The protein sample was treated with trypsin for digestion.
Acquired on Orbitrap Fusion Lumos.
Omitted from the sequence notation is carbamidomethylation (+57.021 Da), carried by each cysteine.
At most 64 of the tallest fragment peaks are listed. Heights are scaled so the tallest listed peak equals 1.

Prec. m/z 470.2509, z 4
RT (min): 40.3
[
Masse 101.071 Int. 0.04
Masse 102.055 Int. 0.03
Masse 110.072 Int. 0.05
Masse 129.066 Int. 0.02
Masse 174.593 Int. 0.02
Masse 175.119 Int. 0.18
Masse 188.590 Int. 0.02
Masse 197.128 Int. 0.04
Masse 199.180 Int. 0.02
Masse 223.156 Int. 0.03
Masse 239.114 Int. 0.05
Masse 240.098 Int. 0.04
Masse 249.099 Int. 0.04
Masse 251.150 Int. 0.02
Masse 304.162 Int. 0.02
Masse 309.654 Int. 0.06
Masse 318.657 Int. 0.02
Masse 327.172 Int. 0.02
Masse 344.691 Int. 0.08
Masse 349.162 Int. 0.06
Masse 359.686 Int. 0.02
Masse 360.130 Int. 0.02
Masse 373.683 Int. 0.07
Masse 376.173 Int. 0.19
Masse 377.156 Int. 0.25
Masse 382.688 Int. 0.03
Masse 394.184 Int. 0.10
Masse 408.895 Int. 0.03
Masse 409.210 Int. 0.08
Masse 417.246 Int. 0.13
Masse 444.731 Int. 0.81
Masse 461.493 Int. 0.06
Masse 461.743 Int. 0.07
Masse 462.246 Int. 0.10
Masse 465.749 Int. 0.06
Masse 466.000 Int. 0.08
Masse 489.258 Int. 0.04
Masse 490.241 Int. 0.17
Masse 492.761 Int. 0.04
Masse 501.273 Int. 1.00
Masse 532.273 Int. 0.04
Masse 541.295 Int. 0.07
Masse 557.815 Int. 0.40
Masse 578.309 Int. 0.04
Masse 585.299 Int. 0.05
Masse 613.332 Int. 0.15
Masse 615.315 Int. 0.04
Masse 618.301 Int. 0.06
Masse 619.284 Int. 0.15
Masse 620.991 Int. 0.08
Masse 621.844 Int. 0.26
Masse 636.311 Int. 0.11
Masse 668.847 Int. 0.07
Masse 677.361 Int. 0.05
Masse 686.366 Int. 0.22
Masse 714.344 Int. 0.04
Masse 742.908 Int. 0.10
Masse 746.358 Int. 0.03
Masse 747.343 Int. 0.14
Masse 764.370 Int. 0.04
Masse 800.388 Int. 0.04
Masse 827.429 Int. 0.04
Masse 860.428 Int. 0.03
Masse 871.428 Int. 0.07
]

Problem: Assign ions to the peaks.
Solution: 101.071 -> a1 | 102.055 -> immonium E | 110.072 -> immonium H | 175.119 -> y1 | 188.590 -> b3-18^2 | 223.156 -> internal HI-28 | 239.114 -> b2-18 | 240.098 -> b2-17 | 251.150 -> internal HI | 304.162 -> y2 | 309.654 -> b5-18^2 | 318.657 -> b5^2 | 344.691 -> y5^2 | 373.683 -> b6-18^2 | 376.173 -> b3-18 | 377.156 -> b3-17 | 382.688 -> b6^2 | 394.184 -> b3 | 409.210 -> y6^2 | 417.246 -> y3 | 444.731 -> y7^2 | 465.749 -> precursor-18^4 | 466.000 -> precursor-17^4 | 489.258 -> b4-18 | 490.241 -> b4-17 | 492.761 -> y8-17^2 | 501.273 -> y8^2 | 532.273 -> y4 | 541.295 -> y13^3 | 557.815 -> y9^2 | 613.332 -> y10-17^2 | 618.301 -> b5-18 | 619.284 -> b5-17 | 621.844 -> y10^2 | 636.311 -> b5 | 677.361 -> y11-18^2 | 686.366 -> y11^2 | 742.908 -> y12^2 | 746.358 -> b6-18 | 747.343 -> b6-17 | 764.370 -> b6 | 800.388 -> y6-17 | 860.428 -> b7-17 | 871.428 -> y7-17

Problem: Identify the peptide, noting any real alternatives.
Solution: QQHIEQLLAERDLER
Assignment confidence: almost certain, 99%
Could also be: -

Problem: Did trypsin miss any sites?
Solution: 1, on the C-terminal side of R11.

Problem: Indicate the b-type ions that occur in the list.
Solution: b3, b5 and b6.

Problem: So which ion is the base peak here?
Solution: The signal at m/z 501.273 is annotated y8^2: the last 8 residues (LAERDLER), charge 2+.

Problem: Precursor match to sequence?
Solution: Against the calculated m/z of 470.2512, the error is -0.5 ppm.